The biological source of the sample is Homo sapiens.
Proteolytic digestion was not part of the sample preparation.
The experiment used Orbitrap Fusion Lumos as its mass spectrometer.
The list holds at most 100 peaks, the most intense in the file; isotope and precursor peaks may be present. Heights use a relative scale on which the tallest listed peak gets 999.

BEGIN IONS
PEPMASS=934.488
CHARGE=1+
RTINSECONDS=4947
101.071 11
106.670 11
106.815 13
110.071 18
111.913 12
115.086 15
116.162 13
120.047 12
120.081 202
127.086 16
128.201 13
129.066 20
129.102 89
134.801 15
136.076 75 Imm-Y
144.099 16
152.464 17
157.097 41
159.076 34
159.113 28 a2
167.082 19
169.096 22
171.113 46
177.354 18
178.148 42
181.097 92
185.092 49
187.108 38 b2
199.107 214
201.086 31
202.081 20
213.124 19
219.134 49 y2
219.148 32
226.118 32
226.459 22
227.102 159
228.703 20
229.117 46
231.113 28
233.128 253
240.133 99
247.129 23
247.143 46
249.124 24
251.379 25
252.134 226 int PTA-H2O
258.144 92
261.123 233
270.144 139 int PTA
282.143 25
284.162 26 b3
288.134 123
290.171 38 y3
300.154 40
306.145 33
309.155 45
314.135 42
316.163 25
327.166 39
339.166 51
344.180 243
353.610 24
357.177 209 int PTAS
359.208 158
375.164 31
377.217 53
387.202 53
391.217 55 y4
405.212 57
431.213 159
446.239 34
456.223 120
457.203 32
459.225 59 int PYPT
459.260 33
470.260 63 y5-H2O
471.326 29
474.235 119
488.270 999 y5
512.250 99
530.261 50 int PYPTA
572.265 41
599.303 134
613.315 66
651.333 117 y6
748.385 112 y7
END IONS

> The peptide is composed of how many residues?
Length: 9 residues.

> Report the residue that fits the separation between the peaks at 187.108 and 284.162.
They sit 97.054 apart, and that matches proline (P) (residue mass 97.053).

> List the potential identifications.
#1 SVPYPTASL 99%